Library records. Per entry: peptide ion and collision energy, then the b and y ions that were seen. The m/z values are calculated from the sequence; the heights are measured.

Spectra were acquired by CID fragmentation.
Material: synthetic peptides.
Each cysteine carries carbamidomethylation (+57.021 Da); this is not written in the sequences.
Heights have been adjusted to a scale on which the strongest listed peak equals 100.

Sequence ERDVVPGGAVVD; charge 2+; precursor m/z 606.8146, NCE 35
mz:540.2958 i:100.0 label:b11(2+)
mz:490.7616 i:58.0 label:b10(2+)
mz:599.3148 i:48.0 label:b5
mz:614.3144 i:47.0 label:y7
mz:980.5160 i:36.0 label:b10
mz:881.4476 i:11.0 label:b9
mz:233.1132 i:10.0 label:y2
mz:500.2463 i:7.0 label:b4
mz:441.2274 i:6.0 label:b9(2+)
mz:517.2617 i:6.0 label:y6
mz:542.2933 i:4.0 label:y11(2+)
mz:713.3828 i:4.0 label:y8
mz:696.3675 i:3.0 label:b6
mz:332.1816 i:2.0 label:y3
mz:405.7089 i:2.0 label:b8(2+)
mz:460.2402 i:2.0 label:y5
mz:753.3890 i:2.0 label:b7
mz:403.2187 i:1.0 label:y4
mz:810.4105 i:1.0 label:b8

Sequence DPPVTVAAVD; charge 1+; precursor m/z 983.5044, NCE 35
mz:850.4669 i:100.0 label:b9
mz:751.3985 i:34.0 label:b8
mz:680.3614 i:12.0 label:b7
mz:609.3243 i:6.0 label:b6
mz:771.4247 i:2.0 label:y8
mz:868.4775 i:2.0 label:y9

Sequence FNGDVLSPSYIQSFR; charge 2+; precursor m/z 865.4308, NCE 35
mz:997.5101 i:100.0 label:y8
mz:1084.5422 i:68.0 label:y9
mz:1197.6262 i:30.0 label:y10
mz:733.3515 i:25.0 label:b7
mz:650.3621 i:18.0 label:y5
mz:646.3195 i:17.0 label:b6
mz:537.2780 i:10.0 label:y4
mz:734.8752 i:10.0 label:y13(2+)
mz:1080.4996 i:8.0 label:b10
mz:813.4254 i:7.0 label:y6
mz:533.2354 i:6.0 label:b5
mz:1193.5837 i:6.0 label:b11
mz:409.2194 i:5.0 label:y3
mz:434.1670 i:5.0 label:b4
mz:791.8966 i:4.0 label:y14(2+)
mz:830.4043 i:4.0 label:b8
mz:900.4574 i:4.0 label:y7
mz:1296.6947 i:4.0 label:y11
mz:917.4363 i:3.0 label:b9
mz:1321.6423 i:3.0 label:b12
mz:1468.7430 i:3.0 label:y13
mz:322.1874 i:2.0 label:y2
mz:499.2587 i:2.0 label:y8(2+)
mz:599.3168 i:2.0 label:y10(2+)
mz:706.3644 i:2.0 label:y12(2+)
mz:1555.7427 i:2.0 label:b14

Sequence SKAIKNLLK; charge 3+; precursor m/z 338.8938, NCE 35
mz:400.2554 i:100.0 label:b4
mz:487.3239 i:25.0 label:y4
mz:321.7003 i:17.0 label:b6(2+)
mz:216.1343 i:13.0 label:b2
mz:364.7551 i:13.0 label:y6(2+)
mz:147.1128 i:11.0 label:y1
mz:434.7844 i:11.0 label:b8(2+)
mz:464.3211 i:11.0 label:y8(2+)
mz:373.2809 i:10.0 label:y3
mz:615.4188 i:9.0 label:y5
mz:528.3504 i:8.0 label:b5
mz:260.1969 i:7.0 label:y2
mz:308.2130 i:6.0 label:y5(2+)
mz:244.1656 i:4.0 label:y4(2+)
mz:264.6788 i:4.0 label:b5(2+)
mz:287.1714 i:4.0 label:b3
mz:378.2423 i:4.0 label:b7(2+)
mz:200.6314 i:3.0 label:b4(2+)

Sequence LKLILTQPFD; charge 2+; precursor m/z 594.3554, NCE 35
mz:378.1660 i:100.0 label:y3
mz:810.5447 i:94.8 label:b7
mz:527.8366 i:87.9 label:b9(2+)
mz:682.4861 i:82.8 label:b6
mz:506.2245 i:74.1 label:y4
mz:581.4385 i:65.5 label:b5
mz:720.3563 i:55.2 label:y6
mz:468.3544 i:44.8 label:b4
mz:537.8134 i:36.2 label:y9(2+)
mz:607.2722 i:25.9 label:y5
mz:946.5244 i:20.7 label:y8
mz:355.2704 i:12.1 label:b3
mz:242.1863 i:8.6 label:b2
mz:454.3024 i:8.6 label:b8(2+)
mz:833.4404 i:8.6 label:y7
mz:281.1132 i:6.9 label:y2
mz:1054.6659 i:6.9 label:b9
mz:1074.6194 i:5.2 label:y9
mz:405.7760 i:3.4 label:b7(2+)
mz:907.5975 i:3.4 label:b8

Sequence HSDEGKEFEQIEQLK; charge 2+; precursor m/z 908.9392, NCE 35
mz:840.4098 i:100.0 label:y14(2+)
mz:835.8865 i:96.0 label:b14(2+)
mz:1163.5942 i:81.0 label:y9
mz:1034.5516 i:76.0 label:y8
mz:1348.7107 i:60.0 label:y11
mz:1477.7533 i:58.0 label:y12
mz:1059.4377 i:56.0 label:b9
mz:1592.7803 i:56.0 label:y13
mz:779.3444 i:55.0 label:b13(2+)
mz:1300.5804 i:54.0 label:b11
mz:1429.6230 i:50.0 label:b12
mz:758.4407 i:48.0 label:y6
mz:887.4833 i:45.0 label:y7
mz:654.2842 i:44.0 label:b6
mz:796.8937 i:36.0 label:y13(2+)
mz:517.2980 i:34.0 label:y4
mz:1187.4963 i:30.0 label:b10
mz:630.3821 i:28.0 label:y5
mz:469.1678 i:27.0 label:b4
mz:930.3952 i:23.0 label:b8
mz:1557.6816 i:20.0 label:b13
mz:388.2554 i:18.0 label:y3
mz:340.1252 i:17.0 label:b3
mz:1291.6892 i:17.0 label:y10
mz:715.3151 i:16.0 label:b12(2+)
mz:783.3268 i:14.0 label:b7
mz:526.1892 i:13.0 label:b5
mz:739.3803 i:12.0 label:y12(2+)
mz:650.7938 i:9.0 label:b11(2+)
mz:646.3483 i:8.0 label:y10(2+)
mz:674.8590 i:8.0 label:y11(2+)
mz:1679.8123 i:8.0 label:y14
mz:1670.7656 i:6.0 label:b14
mz:465.7012 i:4.0 label:b8(2+)
mz:594.2518 i:4.0 label:b10(2+)
mz:260.1969 i:3.0 label:y2
mz:444.2453 i:3.0 label:y7(2+)
mz:582.3008 i:2.0 label:y9(2+)

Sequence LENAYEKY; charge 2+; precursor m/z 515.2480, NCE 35
mz:787.3621 i:100.0 label:y6
mz:243.1339 i:37.0 label:b2
mz:602.2820 i:32.0 label:y4
mz:848.4149 i:22.0 label:b7
mz:673.3192 i:16.0 label:y5
mz:182.0812 i:15.0 label:y1
mz:720.3199 i:15.0 label:b6
mz:310.1761 i:14.0 label:y2
mz:428.2140 i:13.0 label:b4
mz:424.7111 i:12.0 label:b7(2+)
mz:439.2187 i:12.0 label:y3
mz:357.1768 i:9.0 label:b3
mz:591.2773 i:8.0 label:b5
mz:916.4047 i:8.0 label:y7
mz:394.1847 i:3.0 label:y6(2+)
mz:458.7060 i:3.0 label:y7(2+)

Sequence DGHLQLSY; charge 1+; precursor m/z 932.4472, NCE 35
mz:664.3413 i:100.0 label:b6
mz:751.3734 i:66.0 label:b7
mz:551.2573 i:54.0 label:b5
mz:423.1987 i:21.0 label:b4
mz:760.3988 i:17.0 label:y6
mz:310.1146 i:14.0 label:b3
mz:817.4203 i:6.0 label:y7
mz:623.3399 i:5.0 label:y5
mz:510.2558 i:4.0 label:y4